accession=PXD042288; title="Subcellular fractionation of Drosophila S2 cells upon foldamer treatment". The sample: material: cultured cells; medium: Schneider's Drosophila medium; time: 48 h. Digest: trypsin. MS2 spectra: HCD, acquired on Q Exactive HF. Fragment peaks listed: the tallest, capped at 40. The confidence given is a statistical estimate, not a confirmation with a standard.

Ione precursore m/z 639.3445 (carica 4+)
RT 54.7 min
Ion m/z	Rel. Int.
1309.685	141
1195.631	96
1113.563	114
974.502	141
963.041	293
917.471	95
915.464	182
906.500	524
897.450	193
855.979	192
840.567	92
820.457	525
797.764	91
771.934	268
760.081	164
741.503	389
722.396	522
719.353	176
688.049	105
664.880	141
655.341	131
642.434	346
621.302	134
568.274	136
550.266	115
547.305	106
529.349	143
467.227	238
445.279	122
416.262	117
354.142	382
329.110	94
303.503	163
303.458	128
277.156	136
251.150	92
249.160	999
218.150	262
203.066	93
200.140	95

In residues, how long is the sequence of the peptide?
23 residues.

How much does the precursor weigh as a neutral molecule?
2553.349 Da, i.e. (m/z − 1.00728) × 4.

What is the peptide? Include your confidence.
YISEHLTAPVDELGRDSLINIAK
Probability correct: 99%

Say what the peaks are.
y2 at 218.150, y4 at 445.279, y12²⁺ at 664.880, y13²⁺ at 722.396, y14²⁺ at 771.934, y15²⁺ at 820.457, y15³⁺ at 547.305, y16²⁺ at 855.979, y17²⁺ at 906.500, y18²⁺ at 963.041, y19³⁺ at 688.049, y21³⁺ at 760.081, y22³⁺ at 797.764, b2 at 277.156, b8 at 915.464, y2-H2O at 200.140, b8-H2O at 897.450, b22-H2O²⁺ at 1195.631, a2 at 249.160, int(DS) at 203.066, int(HL) at 251.150, int(SEH) at 354.142, int(ISEH) at 467.227

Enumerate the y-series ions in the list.
y2, y4, y12, y13, y14, y15, y16, y17, y18, y19, y21 and y22.